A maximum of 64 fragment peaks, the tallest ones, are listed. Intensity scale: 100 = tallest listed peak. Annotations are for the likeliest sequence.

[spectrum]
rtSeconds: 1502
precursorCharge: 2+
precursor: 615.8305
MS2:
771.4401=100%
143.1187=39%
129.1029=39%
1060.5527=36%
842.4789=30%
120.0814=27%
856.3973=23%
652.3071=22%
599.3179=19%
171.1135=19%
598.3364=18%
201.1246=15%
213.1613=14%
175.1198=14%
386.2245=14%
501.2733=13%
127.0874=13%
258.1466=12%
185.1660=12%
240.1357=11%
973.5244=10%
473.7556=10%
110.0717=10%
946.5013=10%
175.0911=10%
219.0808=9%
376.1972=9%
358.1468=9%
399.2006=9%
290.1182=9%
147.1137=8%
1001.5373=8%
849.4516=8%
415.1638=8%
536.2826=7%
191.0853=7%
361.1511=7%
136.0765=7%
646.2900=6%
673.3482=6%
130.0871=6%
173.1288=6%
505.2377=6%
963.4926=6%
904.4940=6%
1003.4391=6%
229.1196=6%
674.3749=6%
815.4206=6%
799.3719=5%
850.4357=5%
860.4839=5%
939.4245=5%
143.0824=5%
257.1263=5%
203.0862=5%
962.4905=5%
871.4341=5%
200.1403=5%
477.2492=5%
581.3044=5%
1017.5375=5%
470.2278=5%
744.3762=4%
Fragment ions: 175.1198 y1 | 771.4401 y7 | 386.2245 y7++ | 842.4789 y8 | 973.5244 y9 | 1060.5527 y10 | 171.1135 b2 | 258.1466 b3 | 240.1357 b3-H2O | 143.1187 a2 | 290.1182 internal SMA
Interpretation: AVSMAPSAVLER
Assignment confidence: 0.99
Mods: none | Elemental formula: C52H91N15O17S | Calculated monoisotopic mass: 1229.6438 Da | Precursor error: +2.1 ppm | Explained intensity: 37% | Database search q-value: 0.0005 | Protein match: Lrp/AsnC family transcriptional regulator (C3Y92_01285, A0A4P6HFW2) | Residues: 27-38 | Stretches of unproven order: A1-V2, P6-E11
Likely also present: AMAKEDPEKYNAFFAAHGQGFK/4 at m/z 615.05, with 147.1137 y1 | 203.0862 b2 | 536.2826 y5 | 646.2900 b6 | 673.3482 y6 | 815.4206 y8 | 962.4905 y9

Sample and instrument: Proteolytic enzyme: trypsin. The measurements used Orbitrap Exploris 480 as the mass spectrometer and HCD for fragmentation.